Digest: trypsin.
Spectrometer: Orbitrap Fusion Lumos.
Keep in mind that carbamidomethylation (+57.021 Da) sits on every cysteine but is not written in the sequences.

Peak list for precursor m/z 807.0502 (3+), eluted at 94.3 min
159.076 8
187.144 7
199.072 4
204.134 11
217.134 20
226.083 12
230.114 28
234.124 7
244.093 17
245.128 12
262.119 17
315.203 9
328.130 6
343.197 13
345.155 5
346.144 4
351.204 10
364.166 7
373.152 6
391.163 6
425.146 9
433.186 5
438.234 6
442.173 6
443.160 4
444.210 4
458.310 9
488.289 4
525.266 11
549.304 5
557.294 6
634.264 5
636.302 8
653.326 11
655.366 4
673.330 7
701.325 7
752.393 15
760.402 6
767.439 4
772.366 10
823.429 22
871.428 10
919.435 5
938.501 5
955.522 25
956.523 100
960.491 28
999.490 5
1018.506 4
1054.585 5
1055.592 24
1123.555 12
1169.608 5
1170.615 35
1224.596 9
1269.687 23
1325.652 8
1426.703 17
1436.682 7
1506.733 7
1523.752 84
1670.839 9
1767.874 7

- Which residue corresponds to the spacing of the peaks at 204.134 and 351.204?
  The spacing of 147.070 matches phenylalanine (F), whose residue mass is 147.068.

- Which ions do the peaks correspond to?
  {"y2 +GK": 204.134, "y3 +F": 351.204, "y4 +S": 438.234, "y5 +S": 525.266, "y6 +Q": 653.326, "y7 +V": 752.393, "y8 +A": 823.429, "y9 +H": 960.491, "y10 +Y": 1123.555, "y11 +T": 1224.596, "y12 +T": 1325.652, "y13 +T": 1426.703, "y14 +P": 1523.752, "y16 +PF": 1767.874, "b2 +EN": 244.093, "b3 +F": 391.163, "y6-NH3": 636.302, "y14-NH3": 1506.733, "b2-H2O": 226.083, "b3-H2O": 373.152, "b5-H2O": 634.264, "PTTTYH internal": 701.325}

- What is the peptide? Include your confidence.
  ENFNFPFPTTTYHAVQSSFGK 99%
Probably co-isolated: TGAIVDVPVGEDLLGR, charge 2, m/z 805.94; its peaks: b2 159.076, b3 230.114, b4 343.197, y4 458.310, b6 557.294, y9 955.522, y10 1054.585